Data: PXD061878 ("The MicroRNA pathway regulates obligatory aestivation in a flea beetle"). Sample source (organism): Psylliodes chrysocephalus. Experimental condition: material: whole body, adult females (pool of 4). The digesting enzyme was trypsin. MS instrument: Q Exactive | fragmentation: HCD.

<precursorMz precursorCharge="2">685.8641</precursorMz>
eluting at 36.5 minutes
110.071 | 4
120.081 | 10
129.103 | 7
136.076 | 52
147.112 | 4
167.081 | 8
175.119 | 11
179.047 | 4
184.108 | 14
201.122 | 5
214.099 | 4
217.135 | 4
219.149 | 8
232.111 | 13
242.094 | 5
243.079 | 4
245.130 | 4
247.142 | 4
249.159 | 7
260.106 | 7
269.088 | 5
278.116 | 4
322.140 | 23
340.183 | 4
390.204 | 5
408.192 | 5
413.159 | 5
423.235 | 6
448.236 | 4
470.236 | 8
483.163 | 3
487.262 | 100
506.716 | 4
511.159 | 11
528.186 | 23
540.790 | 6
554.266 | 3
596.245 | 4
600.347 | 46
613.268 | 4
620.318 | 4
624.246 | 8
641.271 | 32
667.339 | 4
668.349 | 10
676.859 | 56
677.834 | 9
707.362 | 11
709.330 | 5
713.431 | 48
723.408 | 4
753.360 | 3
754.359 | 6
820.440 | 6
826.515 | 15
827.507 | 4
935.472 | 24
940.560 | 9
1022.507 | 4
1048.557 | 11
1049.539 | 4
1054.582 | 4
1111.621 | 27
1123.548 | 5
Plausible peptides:
#1 QMGNNLIIPGGTR - 99%
PTMs: none
Theoretical neutral mass: 1369.7136 Da
Explained intensity: 54%
Bonds covered: 7 of 12
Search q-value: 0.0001
Order not shown by the fragments: Q1-M2, G3-N4, P9-T12
Peak annotations: 487.26 is y5, 676.86 is parent-H2O 2+, 713.43 is y7, 600.35 is y6, 641.27 is b6-NH3, 1111.62 is y11, 528.19 is b5-NH3, 826.52 is y8, 232.11 is a2, 175.12 is y1, 940.56 is y9, 470.24 is y5-NH3, 260.11 is b2, 754.36 is b7-NH3, 242.09 is b2-H2O, 413.16 is b4-H2O, 243.08 is b2-NH3